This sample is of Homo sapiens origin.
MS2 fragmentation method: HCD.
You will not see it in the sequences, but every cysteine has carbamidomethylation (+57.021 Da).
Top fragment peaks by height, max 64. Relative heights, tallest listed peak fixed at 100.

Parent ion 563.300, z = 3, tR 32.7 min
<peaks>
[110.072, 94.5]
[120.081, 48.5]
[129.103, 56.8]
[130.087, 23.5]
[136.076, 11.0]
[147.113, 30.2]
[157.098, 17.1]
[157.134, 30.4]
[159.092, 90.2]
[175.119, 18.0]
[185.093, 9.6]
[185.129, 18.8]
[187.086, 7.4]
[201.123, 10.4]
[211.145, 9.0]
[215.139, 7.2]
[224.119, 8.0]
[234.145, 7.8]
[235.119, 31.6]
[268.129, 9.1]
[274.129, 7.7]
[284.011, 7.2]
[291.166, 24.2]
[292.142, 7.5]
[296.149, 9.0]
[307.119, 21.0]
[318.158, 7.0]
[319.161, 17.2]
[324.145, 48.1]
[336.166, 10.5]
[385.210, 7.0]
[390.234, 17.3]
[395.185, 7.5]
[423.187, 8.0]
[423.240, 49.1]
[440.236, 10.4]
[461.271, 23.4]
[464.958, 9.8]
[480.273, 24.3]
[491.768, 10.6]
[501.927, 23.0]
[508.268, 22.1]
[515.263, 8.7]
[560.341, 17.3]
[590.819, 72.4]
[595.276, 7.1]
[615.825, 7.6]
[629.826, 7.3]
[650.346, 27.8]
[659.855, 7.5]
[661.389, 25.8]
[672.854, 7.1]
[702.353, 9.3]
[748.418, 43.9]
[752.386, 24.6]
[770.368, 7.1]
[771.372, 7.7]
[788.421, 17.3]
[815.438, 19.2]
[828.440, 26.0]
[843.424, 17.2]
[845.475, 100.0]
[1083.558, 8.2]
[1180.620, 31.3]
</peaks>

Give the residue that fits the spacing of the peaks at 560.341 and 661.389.
gap=101.048; residue=threonine (T); residue mass=101.048

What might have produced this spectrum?
LAWHPTHPSTVAVGSK - 0.90

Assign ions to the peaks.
{"immonium H": 110.072, "y1-18": 129.103, "y1-17": 130.087, "y1": 147.113, "int. VG": 157.098, "a2": 157.134, "immonium W": 159.092, "int. PS": 185.093, "b2": 185.129, "int. TV": 201.123, "y2": 234.145, "int. HP": 235.119, "y3": 291.166, "int. WH-28": 296.149, "int. HPT-18": 318.158, "int. WH": 324.145, "int. HPT": 336.166, "int. PSTV": 385.210, "y4": 390.234, "int. AWH": 395.185, "y9(2+)": 423.240, "y5": 461.271, "a4": 480.273, "y10(2+)": 491.768, "y14(3+)": 501.927, "b4": 508.268, "y6": 560.341, "y12(2+)": 590.819, "y13-18(2+)": 650.346, "y7": 661.389, "y8": 748.418, "y14(2+)": 752.386, "y9-17": 828.440, "b7": 843.424, "y9": 845.475, "y12": 1180.620}